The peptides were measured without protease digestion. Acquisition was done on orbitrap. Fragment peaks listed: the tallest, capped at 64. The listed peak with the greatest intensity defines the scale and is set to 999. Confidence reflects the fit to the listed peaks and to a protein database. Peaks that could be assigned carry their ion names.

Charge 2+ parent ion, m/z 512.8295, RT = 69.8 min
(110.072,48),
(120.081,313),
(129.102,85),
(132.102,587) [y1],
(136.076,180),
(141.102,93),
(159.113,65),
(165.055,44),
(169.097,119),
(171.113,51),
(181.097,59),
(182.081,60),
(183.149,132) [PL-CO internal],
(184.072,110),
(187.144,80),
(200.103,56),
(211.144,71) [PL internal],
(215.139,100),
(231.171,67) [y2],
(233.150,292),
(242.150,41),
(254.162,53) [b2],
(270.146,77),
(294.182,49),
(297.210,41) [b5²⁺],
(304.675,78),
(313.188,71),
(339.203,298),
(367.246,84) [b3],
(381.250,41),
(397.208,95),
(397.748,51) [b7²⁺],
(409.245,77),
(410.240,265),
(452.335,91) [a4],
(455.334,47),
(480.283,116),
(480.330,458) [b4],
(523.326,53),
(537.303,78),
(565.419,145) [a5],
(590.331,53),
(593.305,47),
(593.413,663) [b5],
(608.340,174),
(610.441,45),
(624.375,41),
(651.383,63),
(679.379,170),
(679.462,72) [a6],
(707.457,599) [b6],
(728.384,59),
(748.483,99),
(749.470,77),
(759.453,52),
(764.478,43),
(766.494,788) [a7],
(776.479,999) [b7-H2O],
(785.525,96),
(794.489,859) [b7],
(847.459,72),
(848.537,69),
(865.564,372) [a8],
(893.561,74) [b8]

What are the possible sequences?
RPLLLNSVL
P(correct): 99%

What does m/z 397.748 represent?
m/z 397.748 represents b7²⁺, namely the first 7 residues (RPLLLNS), charge 2+.